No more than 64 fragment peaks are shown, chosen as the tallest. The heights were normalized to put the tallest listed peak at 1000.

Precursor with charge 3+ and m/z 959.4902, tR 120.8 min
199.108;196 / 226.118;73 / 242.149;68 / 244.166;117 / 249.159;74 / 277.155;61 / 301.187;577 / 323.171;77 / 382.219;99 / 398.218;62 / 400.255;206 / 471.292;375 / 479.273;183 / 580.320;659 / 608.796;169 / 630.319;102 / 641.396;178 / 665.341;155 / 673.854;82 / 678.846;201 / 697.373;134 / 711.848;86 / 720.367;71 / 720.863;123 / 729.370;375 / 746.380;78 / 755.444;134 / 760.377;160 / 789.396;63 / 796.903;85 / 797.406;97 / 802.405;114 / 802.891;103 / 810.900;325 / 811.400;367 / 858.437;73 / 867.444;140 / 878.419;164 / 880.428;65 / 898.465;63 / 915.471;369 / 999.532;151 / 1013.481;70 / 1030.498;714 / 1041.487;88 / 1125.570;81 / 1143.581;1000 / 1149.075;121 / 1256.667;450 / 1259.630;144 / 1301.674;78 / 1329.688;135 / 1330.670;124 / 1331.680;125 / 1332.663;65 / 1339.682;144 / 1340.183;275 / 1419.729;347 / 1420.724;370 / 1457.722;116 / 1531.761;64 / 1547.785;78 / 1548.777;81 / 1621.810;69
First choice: TPPQRPPPQGC(cam)LQYILDC(cam)NGIAVGPK
Posterior probability: 99%
Formula: C126H202N36O37S2 | Precursor error: +0.5 ppm | Share of listed intensity explained: 79% | Backbone bonds with an ion: 16 of 25 | Protein: Isoform IIb of Synapsin-2 (Syn2, Q64332-2) | Residues: 449-474 | Species: Mus musculus | Neutral mass: 2875.449 Da | Residues the ladder does not order: T1-P2, P3-R5, P6-Q9, G10-C11, G20-I21, P25-K26
Assignments: y11 1143.58 | y10 1030.50 | b5 580.32 | y3 301.19 | y12 1256.67 | b13 2+ 729.37 | y5 471.29 | y13 M+1 1420.72 | y9 915.47 | b14 2+ M+1 811.40 | y13 1419.73 | b14 2+ 810.90 | y24 2+ M+1 1340.18 | y4 400.26 | b2 199.11 | internal-PPQR 479.27 | y7 641.40 | b11 2+ 608.80 | b12 2+ 665.34 | b9 999.53 | y24 2+ 1339.68 | b15 2+ 867.44 | y8 755.44 | y24-H2O 2+ 1330.67 | b13-NH3 2+ 720.86 | y21 2+ 1149.08 | y2 244.17 | b13 1457.72 | internal-PQR 382.22 | y11-H2O 1125.57 | y14 M+1 1548.78 | y14 1547.79 | internal-PPQ 323.17 | internal-YI-CO 249.16 | internal-PQ 226.12 | b15-H2O 2+ 858.44 | b13-H2O 2+ 720.37 | internal-LQ 242.15 | internal-YI 277.16

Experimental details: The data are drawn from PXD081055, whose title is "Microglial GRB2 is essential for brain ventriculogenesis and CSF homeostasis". The origin of the sample is Mus musculus. Proteins were proteolysed with trypsin. Acquired on Q Exactive Plus with HCD.